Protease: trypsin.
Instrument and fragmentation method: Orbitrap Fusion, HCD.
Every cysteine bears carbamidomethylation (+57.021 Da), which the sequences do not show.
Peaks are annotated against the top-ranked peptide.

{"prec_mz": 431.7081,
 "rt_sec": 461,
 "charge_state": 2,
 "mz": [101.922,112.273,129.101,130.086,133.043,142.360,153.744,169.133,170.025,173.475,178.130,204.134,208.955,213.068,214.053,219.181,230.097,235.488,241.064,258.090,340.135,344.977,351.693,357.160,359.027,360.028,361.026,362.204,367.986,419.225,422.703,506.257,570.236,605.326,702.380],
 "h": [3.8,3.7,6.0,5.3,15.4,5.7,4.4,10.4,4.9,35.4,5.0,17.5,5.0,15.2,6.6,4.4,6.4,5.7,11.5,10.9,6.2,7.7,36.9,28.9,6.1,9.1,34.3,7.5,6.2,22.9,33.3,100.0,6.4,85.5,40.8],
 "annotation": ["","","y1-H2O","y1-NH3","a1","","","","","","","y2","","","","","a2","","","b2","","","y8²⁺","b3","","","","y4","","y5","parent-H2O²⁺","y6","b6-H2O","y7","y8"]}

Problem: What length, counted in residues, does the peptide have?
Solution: It contains 9 residues.

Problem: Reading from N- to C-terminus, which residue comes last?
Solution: Lysine, i.e. K.

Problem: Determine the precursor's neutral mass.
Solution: The neutral mass is 861.402 Da, from (m/z − 1.00728) × 2.

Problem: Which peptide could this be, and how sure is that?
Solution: CPVSGSAGK (prob. 0.99)